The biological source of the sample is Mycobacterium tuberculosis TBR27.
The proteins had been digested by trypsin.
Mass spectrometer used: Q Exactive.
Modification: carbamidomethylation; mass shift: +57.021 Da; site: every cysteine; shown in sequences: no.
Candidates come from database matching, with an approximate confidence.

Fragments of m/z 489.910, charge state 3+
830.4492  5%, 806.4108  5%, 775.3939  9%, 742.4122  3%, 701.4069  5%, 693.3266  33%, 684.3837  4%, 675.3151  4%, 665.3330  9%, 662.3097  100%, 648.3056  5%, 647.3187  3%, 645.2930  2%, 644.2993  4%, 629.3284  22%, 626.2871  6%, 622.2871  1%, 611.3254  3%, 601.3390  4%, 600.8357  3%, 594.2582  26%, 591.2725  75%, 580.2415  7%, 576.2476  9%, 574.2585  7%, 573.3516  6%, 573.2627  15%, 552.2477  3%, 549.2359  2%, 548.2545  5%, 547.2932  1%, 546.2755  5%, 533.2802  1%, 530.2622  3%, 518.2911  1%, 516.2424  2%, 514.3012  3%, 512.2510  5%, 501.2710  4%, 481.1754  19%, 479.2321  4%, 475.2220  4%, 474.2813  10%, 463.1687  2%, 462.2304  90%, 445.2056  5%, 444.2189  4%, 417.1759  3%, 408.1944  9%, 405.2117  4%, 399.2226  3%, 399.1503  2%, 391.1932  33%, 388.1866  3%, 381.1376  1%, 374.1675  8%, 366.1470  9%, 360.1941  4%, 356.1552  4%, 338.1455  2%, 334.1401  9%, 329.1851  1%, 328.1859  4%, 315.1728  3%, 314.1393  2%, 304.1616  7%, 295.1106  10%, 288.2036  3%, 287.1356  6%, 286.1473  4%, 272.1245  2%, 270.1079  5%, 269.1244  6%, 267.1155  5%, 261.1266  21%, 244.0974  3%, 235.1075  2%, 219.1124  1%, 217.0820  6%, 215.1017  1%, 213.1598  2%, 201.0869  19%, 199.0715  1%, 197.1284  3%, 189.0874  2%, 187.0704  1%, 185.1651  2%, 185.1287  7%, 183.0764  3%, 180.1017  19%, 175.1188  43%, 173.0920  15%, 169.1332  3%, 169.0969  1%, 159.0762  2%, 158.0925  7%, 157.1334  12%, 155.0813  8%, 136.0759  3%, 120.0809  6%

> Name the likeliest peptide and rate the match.
LM[Oxidation]FADVLAEASER
Assignment confidence: firm

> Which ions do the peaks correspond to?
120.0809 → immonium F
157.1334 → internal-LA-CO
158.0925 → y1-NH3
159.0762 → internal-AS
173.0920 → internal-AE-CO
175.1188 → y1
183.0764 → internal-AE-H2O
185.1287 → internal-LA
185.1651 → internal-VL-CO
187.0704 → internal-AD
189.0874 → internal-SE-CO
197.1284 → b2-CH4SO
199.0715 → internal-SE-H2O
201.0869 → internal-AE
213.1598 → internal-VL
215.1017 → internal-DV
217.0820 → internal-SE
219.1124 → internal-FA
261.1266 → b2
267.1155 → internal-M[Oxidation]F-CO
272.1245 → internal-AEA
286.1473 → y2-H2O
287.1356 → y2-NH3
295.1106 → internal-M[Oxidation]F
304.1616 → y2
328.1859 → internal-DVL
329.1851 → internal-DVL 13C
334.1401 → internal-FAD
366.1470 → internal-M[Oxidation]FA
374.1675 → y3-NH3
391.1932 → y3
399.2226 → internal-ADVL
408.1944 → b3
444.2189 → y4-H2O
445.2056 → y4-NH3
462.2304 → y4
479.2321 → b4
481.1754 → internal-M[Oxidation]FAD
530.2622 → b5-CH4SO
573.2627 → y5-H2O
574.2585 → y5-H2O 13C
576.2476 → b5-H2O
591.2725 → y5
594.2582 → b5
629.3284 → b6-CH4SO
644.2993 → y6-H2O
645.2930 → y6-H2O 13C
662.3097 → y6
665.3330 → a6
675.3151 → b6-H2O
693.3266 → b6
742.4122 → b7-CH4SO
775.3939 → y7
806.4108 → b7

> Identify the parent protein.
Uncharacterized protein Rv0968 (Rv0968, P9WKL9), residues 67 to 79.